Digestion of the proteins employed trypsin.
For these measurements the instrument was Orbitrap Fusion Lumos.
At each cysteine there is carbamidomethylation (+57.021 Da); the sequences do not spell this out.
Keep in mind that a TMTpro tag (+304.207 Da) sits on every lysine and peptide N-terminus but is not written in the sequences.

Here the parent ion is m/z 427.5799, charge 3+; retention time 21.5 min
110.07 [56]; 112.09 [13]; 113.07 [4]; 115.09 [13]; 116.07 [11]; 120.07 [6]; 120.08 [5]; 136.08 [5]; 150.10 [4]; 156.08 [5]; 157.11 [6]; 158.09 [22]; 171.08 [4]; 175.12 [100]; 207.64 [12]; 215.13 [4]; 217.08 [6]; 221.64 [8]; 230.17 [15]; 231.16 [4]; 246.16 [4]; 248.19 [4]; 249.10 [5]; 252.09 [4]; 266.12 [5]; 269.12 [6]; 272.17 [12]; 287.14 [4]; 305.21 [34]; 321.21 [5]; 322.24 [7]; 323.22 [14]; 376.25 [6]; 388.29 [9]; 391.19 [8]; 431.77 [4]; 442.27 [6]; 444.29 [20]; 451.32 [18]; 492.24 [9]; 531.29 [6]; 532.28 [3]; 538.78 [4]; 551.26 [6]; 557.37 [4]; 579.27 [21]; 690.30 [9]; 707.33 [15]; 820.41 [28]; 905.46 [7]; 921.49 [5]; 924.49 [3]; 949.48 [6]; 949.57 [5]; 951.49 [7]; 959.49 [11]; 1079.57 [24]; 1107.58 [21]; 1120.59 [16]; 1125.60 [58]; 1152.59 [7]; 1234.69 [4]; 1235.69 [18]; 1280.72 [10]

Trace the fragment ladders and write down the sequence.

Precursor neutral mass is 1279.718 Da (m/z 427.5799, charge state 3+).

y ladder from the C-terminus, baseline water + proton = 19.018:
y1 175.12: +156.10 = R
y3 391.19: +216.07 = a gap that fits D + T, or E + S (order open)
y4 492.24: +101.05 = T
y5 579.27: +87.03 = S
y6 707.33: +128.06 = Q
y7 820.41: +113.08 = L/I
How far from the last y ion to MH+? 460.32 = R with the terminal +304.21

These singly charged ions give only part of the sequence: RLQST[216.07 Da]R. Each L may be isoleucine.

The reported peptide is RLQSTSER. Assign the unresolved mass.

The gap of 216.07 is SE, calculated 216.075.
Calculated mass 1279.717 Da; observed 1279.718 Da.

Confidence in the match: confident, 99%
Matched peaks:
mz,ion
112.09,imm(R-NH3)
157.11,y1-H2O+
158.09,y1-NH3+
175.12,y1+
231.16,b1++
287.14,y2-NH3+
305.21,cleaved tag
391.19,y3+
492.24,y4+
557.37,b2-NH3+
579.27,y5+
690.30,y6-NH3+
707.33,y6+
820.41,y7+
1280.72,p+